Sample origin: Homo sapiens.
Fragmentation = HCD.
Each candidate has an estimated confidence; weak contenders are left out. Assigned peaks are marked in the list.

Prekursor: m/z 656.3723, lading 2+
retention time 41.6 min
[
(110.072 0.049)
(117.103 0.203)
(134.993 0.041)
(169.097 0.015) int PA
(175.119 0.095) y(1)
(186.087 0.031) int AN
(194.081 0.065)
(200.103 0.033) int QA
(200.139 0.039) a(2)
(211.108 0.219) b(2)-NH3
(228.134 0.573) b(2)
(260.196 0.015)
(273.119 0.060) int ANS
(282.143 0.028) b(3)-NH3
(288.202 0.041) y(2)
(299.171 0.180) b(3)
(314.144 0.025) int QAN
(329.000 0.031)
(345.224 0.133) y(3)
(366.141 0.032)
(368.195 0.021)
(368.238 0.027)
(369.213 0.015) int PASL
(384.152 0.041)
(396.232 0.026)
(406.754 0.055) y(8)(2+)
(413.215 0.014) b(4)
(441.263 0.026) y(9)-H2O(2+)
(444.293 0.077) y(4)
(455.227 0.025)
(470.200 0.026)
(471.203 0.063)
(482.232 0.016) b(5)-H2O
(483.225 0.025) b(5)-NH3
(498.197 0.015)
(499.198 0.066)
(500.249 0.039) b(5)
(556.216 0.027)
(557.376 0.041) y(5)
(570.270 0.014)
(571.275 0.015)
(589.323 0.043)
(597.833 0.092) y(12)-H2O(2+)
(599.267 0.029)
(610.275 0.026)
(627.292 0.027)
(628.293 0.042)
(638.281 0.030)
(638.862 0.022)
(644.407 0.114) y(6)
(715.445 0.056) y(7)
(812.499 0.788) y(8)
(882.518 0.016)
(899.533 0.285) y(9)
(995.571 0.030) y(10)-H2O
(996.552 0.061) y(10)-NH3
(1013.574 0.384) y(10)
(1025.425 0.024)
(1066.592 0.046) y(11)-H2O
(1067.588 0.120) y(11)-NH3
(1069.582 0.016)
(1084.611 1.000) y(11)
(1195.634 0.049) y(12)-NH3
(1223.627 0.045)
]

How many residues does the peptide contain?
13 residues in total.

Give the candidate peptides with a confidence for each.
* VQANSPASLVGLR [confident, 99%]

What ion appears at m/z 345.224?
Assignment for m/z 345.224: y(3), i.e. the last 3 residues (GLR), charge 1+.

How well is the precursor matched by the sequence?
We calculate m/z 656.3726, so the error is -0.5 ppm.

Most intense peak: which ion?
mz=1084.611; ion=y(11); description=the last 11 residues (ANSPASLVGLR), charge 1+